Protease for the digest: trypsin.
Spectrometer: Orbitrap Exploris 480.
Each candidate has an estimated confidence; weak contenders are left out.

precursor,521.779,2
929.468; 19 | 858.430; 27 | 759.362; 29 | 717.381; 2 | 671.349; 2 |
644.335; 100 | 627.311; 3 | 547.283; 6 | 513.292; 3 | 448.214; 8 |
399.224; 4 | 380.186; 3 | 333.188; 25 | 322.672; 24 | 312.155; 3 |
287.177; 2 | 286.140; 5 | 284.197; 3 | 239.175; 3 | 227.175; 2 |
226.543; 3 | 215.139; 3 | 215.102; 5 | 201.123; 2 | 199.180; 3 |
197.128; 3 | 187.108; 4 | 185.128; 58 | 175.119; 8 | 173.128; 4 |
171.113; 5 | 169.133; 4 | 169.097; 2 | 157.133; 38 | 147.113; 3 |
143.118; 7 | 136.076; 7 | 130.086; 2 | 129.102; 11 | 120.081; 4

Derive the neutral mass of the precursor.
That works out to 1041.543 Da: (m/z − 1.00728) × 2.

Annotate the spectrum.
175.119 y_1, 333.188 y_3, 448.214 y_4, 547.283 y_5, 644.335 y_6, 322.672 y_6++, 759.362 y_7, 380.186 y_7++, 858.430 y_8, 929.468 y_9, 185.128 b_2, 284.197 b_3, 399.224 b_4, 627.311 y_6-NH3, 157.133 a_2, 143.118 internal-AV-CO, 169.133 internal-PV-CO, 171.113 internal-AV, 187.108 internal-VD-CO, 197.128 internal-PV, 215.102 internal-VD, 286.140 internal-AVD, 312.155 internal-VDP

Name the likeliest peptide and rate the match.
IAVDPVDGTR
Probability: 99%

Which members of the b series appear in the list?
b2, b3 and b4.

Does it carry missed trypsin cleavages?
None.

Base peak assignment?
The m/z 644.335 peak is y_6, meaning the last 6 residues (PVDGTR), charge 1+.

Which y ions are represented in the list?
y1, y3, y4, y5, y6, y7, y8 and y9.